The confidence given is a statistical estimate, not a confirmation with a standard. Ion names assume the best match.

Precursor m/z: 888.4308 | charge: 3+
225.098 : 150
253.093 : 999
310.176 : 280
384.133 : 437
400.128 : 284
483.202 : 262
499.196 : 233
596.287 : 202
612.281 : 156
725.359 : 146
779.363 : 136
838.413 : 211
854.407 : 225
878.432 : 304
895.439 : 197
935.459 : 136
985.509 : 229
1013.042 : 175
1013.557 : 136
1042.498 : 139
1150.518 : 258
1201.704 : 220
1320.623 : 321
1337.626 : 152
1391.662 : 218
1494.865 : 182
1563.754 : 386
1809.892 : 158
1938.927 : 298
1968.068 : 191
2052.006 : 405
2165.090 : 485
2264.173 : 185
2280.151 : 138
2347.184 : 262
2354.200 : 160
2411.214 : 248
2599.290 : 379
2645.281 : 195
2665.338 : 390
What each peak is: a2 = 225.098, b2 = 253.093, y2 = 310.176, b3 = 400.128, b4 = 499.196, b5 = 612.281, b6 = 725.359, b7 = 854.407, y9 = 1150.518, y11 = 1320.623, y12 = 1391.662, y14 = 1563.754, y16 = 1809.892, y17 = 1938.927, y18 = 2052.006, y19 = 2165.090, y20 = 2264.173, y21-CH4SO = 2347.184, y21 = 2411.214
ID: DHM[Oxidation]VLLEFVTAAGITHGM[Carbamidomethyl]DELYK (confidence 0.25) or DHM[Oxidation]VLLEFVTAAGITH[Carbamidomethyl]GMDELYK (confidence 0.20) or DHM[Oxidation]VLLEFVTAAGITHGMDE[Carbamidomethyl]LYK (confidence 0.15) or DHM[Oxidation]VLLEFVTAAGITHGMD[Carbamidomethyl]ELYK (confidence 0.15)

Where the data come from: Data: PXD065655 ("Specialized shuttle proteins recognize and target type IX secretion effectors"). Source organism: Flavobacterium johnsoniae. Sample conditions: strain: CJ1827 (streptomycin-resistant derivative of ATCC 17061); material: cell lysate; medium: Casitone Yeast Extract (CYE); extract: anti-GFP co-immunoprecipitation after DSSO cross-linking. The protease here was trypsin. The mass spectrometer used for acquisition was Q Exactive Plus. Fragments with a clear isotope pattern were recalculated as singly charged ions.